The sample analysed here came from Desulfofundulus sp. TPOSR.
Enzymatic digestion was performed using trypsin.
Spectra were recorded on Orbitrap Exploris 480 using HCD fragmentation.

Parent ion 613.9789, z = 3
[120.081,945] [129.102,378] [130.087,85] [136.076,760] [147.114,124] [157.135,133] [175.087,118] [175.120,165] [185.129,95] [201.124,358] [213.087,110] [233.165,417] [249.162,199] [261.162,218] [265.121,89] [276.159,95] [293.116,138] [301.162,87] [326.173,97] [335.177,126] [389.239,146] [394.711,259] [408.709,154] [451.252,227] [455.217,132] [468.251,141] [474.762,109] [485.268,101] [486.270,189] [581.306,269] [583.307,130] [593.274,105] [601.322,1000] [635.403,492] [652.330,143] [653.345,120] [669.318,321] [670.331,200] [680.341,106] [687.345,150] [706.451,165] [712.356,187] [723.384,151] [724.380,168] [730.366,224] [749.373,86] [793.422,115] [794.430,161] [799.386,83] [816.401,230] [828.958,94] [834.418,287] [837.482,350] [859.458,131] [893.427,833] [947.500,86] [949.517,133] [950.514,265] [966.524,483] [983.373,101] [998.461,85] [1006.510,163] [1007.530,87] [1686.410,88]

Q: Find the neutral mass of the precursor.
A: First m/z − 1.00728, then × 3: 1838.915 Da.

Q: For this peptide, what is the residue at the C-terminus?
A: Lysine, i.e. K.

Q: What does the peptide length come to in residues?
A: It has 14 residues.

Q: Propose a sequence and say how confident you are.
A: QIKDW(ox)FIYEPDLEK (high)

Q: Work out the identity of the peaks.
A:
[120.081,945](imm(F)) [129.102,378](y1-H2O) [130.087,85](y1-NH3) [136.076,760](imm(Y)) [147.114,124](y1) [157.135,133](?) [175.087,118](?) [175.120,165](?) [185.129,95](?) [201.124,358](?) [213.087,110](int(PD)) [233.165,417](int(FI-CO)) [249.162,199](?) [261.162,218](int(FI)) [265.121,89](int(YE-CO)) [276.159,95](y2) [293.116,138](int(YE)) [301.162,87](y5++) [326.173,97](int(PDL)) [335.177,126](b5-H2O++) [389.239,146](y3) [394.711,259](?) [408.709,154](b6-H2O++) [451.252,227](?) [455.217,132](int(EPDL)) [468.251,141](b4-NH3) [474.762,109](?) [485.268,101](b4) [486.270,189](?) [581.306,269](?) [583.307,130](y5-H2O) [593.274,105](int(KDW(ox)F)) [601.322,1000](y5) [635.403,492](?) [652.330,143](?) [653.345,120](?) [669.318,321](y10-H2O++) [670.331,200](b5-NH3) [680.341,106](?) [687.345,150](b5) [706.451,165](?) [712.356,187](y6-H2O) [723.384,151](?) [724.380,168](?) [730.366,224](y6) [749.373,86](?) [793.422,115](?) [794.430,161](?) [799.386,83](?) [816.401,230](b6-H2O) [828.958,94](?) [834.418,287](b6) [837.482,350](?) [859.458,131](?) [893.427,833](y7) [947.500,86](b7) [949.517,133](?) [950.514,265](?) [966.524,483](?) [983.373,101](?) [998.461,85](?) [1006.510,163](y8) [1007.530,87](?) [1686.410,88](?)